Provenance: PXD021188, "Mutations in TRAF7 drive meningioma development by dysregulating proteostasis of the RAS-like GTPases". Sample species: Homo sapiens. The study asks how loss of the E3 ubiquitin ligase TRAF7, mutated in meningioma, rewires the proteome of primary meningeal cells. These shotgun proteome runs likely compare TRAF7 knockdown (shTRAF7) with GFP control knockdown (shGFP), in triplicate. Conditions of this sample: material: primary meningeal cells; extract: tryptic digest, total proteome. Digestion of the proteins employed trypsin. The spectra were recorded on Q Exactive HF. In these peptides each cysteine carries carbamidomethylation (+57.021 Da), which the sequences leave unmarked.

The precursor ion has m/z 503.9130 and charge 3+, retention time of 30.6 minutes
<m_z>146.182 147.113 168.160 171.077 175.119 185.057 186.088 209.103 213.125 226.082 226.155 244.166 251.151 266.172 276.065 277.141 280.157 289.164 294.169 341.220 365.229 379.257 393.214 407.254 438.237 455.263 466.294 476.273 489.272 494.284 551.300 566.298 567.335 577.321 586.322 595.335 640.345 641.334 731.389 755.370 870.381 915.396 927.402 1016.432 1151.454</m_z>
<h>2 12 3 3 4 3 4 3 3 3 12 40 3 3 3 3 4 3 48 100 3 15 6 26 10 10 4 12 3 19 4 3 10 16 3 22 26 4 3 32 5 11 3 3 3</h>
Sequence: RHLSTCDGQNPPK, probability 0.99
Modifications: only the fixed ones; Mass error: +1.2 ppm; Intensity explained: 88%; Source protein: NF-kappa-B-repressing factor (NKRF, O15226); Position in protein: 32-44; Measured neutral mass: 1508.717 Da; Stretches of unproven order: R1-H2
Peak annotations: {"y1": 147.113, "int GQ": 186.088, "y2-H2O": 226.155, "y2": 244.166, "int HL": 251.151, "a2": 266.172, "int CD": 276.065, "b2-NH3": 277.141, "b5-H2O^2": 289.164, "b2": 294.169, "y3": 341.220, "a3": 379.257, "b3": 407.254, "y4-NH3": 438.237, "y4": 455.263, "a4": 466.294, "b4-H2O": 476.273, "b4": 494.284, "y5-NH3": 566.298, "a5": 567.335, "b5-H2O": 577.321, "b5": 595.335, "y6": 640.345, "b6": 755.370, "b7": 870.381, "y8": 915.396, "b8": 927.402}